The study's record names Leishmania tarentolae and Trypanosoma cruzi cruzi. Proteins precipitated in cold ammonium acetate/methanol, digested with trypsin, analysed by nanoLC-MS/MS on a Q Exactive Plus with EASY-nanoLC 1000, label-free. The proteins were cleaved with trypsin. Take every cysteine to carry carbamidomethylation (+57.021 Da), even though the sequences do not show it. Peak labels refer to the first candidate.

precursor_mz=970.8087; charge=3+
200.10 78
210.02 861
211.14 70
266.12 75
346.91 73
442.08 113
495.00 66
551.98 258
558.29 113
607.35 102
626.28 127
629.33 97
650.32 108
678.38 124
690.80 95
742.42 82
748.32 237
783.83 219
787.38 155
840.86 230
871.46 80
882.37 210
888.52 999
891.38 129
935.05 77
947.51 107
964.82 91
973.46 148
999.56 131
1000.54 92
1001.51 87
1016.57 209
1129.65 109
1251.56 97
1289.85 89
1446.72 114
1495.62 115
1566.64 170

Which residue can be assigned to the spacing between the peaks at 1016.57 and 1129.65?
Measured gap 113.08 versus residue mass 113.08: a match to leucine or isoleucine (L/I).

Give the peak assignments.
y5: 607.35
y6 +A: 678.38
y8 +PL: 888.52
y9 +Q: 1016.57
y10 +L: 1129.65
b2 +AQ: 200.10
b6: 650.32
b7 +H: 787.38
b8 +W: 973.46
b10 +YD: 1251.56
b10++: 626.28
b11++ +E: 690.80
b12 +D: 1495.62
b12++: 748.32
b13 +A: 1566.64
b13++: 783.83
b14++ +N: 840.86
b15++ +T: 891.38
y9-NH3: 999.56
b15-H2O++: 882.37
precursor-H2O+++: 964.82
int PL: 211.14
int PLAFE: 558.29
int PLAFEA: 629.33

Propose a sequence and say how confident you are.
* AQAHLEHWYDEDANTLQPLAFEALK: 99%

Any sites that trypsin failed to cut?
Zero.

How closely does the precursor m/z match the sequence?
Error +2.0 ppm vs. calculated m/z 970.8068.

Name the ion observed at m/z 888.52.
The identity of the m/z 888.52 peak is y8: the last 8 residues (PLAFEALK), charge 1+.